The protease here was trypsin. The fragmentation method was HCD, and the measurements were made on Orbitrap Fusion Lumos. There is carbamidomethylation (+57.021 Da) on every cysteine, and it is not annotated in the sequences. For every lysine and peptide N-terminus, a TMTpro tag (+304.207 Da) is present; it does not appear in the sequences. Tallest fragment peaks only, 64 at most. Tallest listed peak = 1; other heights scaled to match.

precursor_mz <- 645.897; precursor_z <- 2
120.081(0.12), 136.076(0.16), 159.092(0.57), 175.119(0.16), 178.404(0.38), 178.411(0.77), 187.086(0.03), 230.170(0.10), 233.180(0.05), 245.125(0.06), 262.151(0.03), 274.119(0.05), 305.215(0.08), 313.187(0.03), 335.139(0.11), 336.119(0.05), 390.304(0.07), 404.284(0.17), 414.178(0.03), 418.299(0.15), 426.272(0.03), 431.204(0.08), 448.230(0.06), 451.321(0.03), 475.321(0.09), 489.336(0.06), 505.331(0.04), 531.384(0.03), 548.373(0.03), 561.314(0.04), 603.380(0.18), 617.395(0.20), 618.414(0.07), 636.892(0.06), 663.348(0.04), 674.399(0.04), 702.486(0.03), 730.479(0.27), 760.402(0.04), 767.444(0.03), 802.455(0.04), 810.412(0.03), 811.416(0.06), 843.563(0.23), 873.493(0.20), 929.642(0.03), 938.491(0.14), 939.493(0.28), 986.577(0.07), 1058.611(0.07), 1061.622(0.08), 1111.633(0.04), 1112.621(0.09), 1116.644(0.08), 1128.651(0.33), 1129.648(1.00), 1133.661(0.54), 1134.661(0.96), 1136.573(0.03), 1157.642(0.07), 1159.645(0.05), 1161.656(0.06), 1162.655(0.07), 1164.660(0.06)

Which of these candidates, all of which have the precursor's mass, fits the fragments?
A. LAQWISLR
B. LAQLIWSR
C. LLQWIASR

Answer: B

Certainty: confident, 99%
What each peak is:
  159.092 imm(W)
  730.479 b(4)
  843.563 b(5)
  873.493 y(7)
  617.395 b(3)
  175.119 y(1)
  418.299 b(1)
  305.215 intact tag
  431.204 y(3)-NH3
  390.304 a(1)
  489.336 b(2)
  636.892 prec-H2O(2+)
  448.230 y(3)
  245.125 y(2)-NH3
  561.314 y(4)
  674.399 y(5)
  802.455 y(6)
  702.486 a(4)
  426.272 internal AQLI
  262.151 y(2)
  313.187 internal AQL